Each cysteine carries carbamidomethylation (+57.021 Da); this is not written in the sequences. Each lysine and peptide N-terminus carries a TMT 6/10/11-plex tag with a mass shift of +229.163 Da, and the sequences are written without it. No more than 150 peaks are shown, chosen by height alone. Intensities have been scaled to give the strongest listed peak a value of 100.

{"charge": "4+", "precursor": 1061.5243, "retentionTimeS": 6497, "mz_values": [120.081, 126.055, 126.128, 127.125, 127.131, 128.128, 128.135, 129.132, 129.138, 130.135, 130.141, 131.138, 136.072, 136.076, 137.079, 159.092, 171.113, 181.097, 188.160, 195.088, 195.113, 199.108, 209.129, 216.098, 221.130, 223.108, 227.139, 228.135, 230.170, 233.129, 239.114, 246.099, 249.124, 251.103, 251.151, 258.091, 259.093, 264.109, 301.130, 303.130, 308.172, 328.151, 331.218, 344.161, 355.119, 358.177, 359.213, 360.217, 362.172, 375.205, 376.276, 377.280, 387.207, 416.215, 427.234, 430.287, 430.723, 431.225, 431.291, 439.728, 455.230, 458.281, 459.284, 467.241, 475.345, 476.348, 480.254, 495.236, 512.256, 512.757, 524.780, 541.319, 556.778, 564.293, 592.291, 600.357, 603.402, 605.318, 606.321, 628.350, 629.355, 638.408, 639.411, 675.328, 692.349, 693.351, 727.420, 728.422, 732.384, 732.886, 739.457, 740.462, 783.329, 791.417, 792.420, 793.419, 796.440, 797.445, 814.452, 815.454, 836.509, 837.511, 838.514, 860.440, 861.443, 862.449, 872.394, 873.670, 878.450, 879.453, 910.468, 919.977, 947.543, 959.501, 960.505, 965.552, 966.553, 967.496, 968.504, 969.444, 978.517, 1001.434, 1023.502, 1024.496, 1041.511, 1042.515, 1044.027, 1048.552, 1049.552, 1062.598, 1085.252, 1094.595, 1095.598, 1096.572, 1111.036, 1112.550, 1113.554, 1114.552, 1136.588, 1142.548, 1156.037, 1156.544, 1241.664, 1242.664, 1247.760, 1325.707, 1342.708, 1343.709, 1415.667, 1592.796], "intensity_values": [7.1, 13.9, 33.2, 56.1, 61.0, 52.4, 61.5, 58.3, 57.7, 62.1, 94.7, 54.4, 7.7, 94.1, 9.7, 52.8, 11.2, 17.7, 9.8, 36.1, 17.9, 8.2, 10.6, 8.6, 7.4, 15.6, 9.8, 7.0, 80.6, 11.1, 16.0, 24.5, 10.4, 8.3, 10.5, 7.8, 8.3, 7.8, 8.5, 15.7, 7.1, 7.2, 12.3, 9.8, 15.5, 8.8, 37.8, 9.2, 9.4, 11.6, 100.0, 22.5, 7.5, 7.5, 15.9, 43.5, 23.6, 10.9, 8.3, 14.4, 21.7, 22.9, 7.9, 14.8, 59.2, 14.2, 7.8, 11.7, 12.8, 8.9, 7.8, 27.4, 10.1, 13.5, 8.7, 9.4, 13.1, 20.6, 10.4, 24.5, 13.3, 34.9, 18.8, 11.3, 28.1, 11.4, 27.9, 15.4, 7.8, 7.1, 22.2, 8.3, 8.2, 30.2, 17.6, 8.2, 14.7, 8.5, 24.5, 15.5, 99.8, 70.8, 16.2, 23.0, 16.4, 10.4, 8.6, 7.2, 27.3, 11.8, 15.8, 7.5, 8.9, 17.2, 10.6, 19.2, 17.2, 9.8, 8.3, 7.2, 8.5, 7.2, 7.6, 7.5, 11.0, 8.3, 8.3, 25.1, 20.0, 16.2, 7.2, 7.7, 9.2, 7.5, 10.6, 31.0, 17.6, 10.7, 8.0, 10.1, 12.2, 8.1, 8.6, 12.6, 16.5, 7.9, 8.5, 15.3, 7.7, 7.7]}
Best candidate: EVM[Oxidation]SVSYASTNLEWLHGCPPPYHTFEEPTYVK, probability 99%
Modified residues: oxidation on M3; Theoretical neutral mass: 4242.0484 Da; Precursor error: +4.6 ppm; Share of listed intensity explained: 81%; Cleavages seen: 18 of 31; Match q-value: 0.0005
Peak assignments: [(376.28, "y1"), (475.35, "y2"), (638.41, "y3"), (739.46, "y4"), (836.51, "y5"), (965.55, "y6"), (1094.60, "y7"), (1241.66, "y8"), (1342.71, "y9"), (967.50, "y14(2+)"), (359.21, "b1"), (458.28, "b2"), (605.32, "b3"), (692.35, "b4"), (791.42, "b5"), (878.45, "b6"), (1041.51, "b7"), (1112.55, "b8"), (947.54, "y6-H2O"), (910.47, "y13-NH3(2+)"), (541.32, "b3-CH4SO"), (628.35, "b4-CH4SO"), (727.42, "b5-CH4SO"), (814.45, "b6-CH4SO"), (860.44, "b6-H2O"), (1023.50, "b7-H2O"), (1048.55, "b8-CH4SO"), (1592.80, "b13-CH4SO"), (331.22, "a1"), (430.29, "a2"), (171.11, "int. PT-CO"), (181.10, "int. PT-H2O"), (195.09, "int. HG"), (195.11, "int. PP"), (199.11, "int. PT"), (216.10, "int. TN"), (221.13, "int. TF-CO"), (223.11, "int. SY-CO"), (228.14, "int. NL"), (239.11, "int. HT"), (249.12, "int. TF"), (251.10, "int. SY"), (251.15, "int. LH"), (258.09, "int. CP"), (259.09, "int. EE"), (301.13, "int. YH"), (303.13, "int. STN"), (308.17, "int. LHG"), (328.15, "int. EPT"), (344.16, "int. PTY-H2O"), (355.12, "int. HGC"), (358.18, "int. PPY"), (362.17, "int. PTY"), (416.22, "int. STNL"), (455.23, "int. PPPY"), (495.24, "int. PPYH"), (592.29, "int. PPPYH"), (120.08, "immonium F"), (136.08, "immonium Y"), (159.09, "immonium W"), (230.17, "whole tag"), (126.13, "reporter"), (127.13, "reporter"), (127.13, "reporter"), (128.13, "reporter"), (128.14, "reporter"), (129.13, "reporter"), (129.14, "reporter"), (130.14, "reporter"), (130.14, "reporter"), (131.14, "reporter"), (137.08, "immonium Y iso1"), (360.22, "b1 iso1"), (377.28, "y1 iso1"), (431.29, "a2 iso1"), (459.28, "b2 iso1"), (476.35, "y2 iso1"), (606.32, "b3 iso1"), (629.36, "b4-CH4SO iso1"), (639.41, "y3 iso1"), (693.35, "b4 iso1"), (728.42, "b5-CH4SO iso1"), (740.46, "y4 iso1"), (792.42, "b5 iso1"), (793.42, "b5 iso2"), (815.45, "b6-CH4SO iso1"), (837.51, "y5 iso1"), (838.51, "y5 iso2"), (861.44, "b6-H2O iso1"), (862.45, "b6-H2O iso2"), (879.45, "b6 iso1"), (966.55, "y6 iso1"), (1042.52, "b7 iso1"), (1049.55, "b8-CH4SO iso1"), (1095.60, "y7 iso1"), (1113.55, "b8 iso1"), (1114.55, "b8 iso2"), (1242.66, "y8 iso1")]

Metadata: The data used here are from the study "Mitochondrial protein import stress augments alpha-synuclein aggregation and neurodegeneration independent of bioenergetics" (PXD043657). organism=Mus musculus. Sample details: material: spinal cord, Triton X-100 insoluble fraction; extract: 0.5% Triton X-100 insoluble fraction. Proteins were digested with trypsin. MS/MS acquired on Orbitrap Fusion Lumos.